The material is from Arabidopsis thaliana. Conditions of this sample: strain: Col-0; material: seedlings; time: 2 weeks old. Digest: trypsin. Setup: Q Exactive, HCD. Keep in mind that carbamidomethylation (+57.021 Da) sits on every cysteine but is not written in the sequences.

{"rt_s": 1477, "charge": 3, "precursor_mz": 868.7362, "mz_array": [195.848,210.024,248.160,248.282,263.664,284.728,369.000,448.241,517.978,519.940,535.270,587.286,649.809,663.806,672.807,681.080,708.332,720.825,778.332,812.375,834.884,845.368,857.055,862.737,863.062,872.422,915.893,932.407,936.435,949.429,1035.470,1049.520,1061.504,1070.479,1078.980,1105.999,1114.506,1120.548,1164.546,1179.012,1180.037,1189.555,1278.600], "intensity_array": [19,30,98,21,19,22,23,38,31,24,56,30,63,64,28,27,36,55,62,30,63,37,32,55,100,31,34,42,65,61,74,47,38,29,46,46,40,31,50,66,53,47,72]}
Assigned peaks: 248.160 (y2 +TK), 448.241 (y4 +AE), 535.270 (y5 +S), 936.435 (y8 +CQL), 1049.520 (y9 +L), 1164.546 (y10 +D), 1278.600 (y11 +N), 708.332 (y12++ +H), 587.286 (b5), 845.368 (b7 +EE), 932.407 (b8 +S), 1189.555 (b10 +KE), 663.806 (b11++ +H), 720.825 (b12++ +N), 778.332 (b13++ +D), 834.884 (b14++ +L), 1035.470 (b17++ +CQL), 1078.980 (b18++ +S), 1114.506 (b19++ +A), 1179.012 (b20++ +E), 1070.479 (b18-NH3++), 1105.999 (b19-NH3++), 862.737 (precursor-H2O+++), 863.062 (precursor-NH3+++)
Candidate peptides:
  RSSQQEESKEHNDLCQLSAETK 99%
Error: -0.5 ppm
Backbone bonds with an ion: 12 of 21
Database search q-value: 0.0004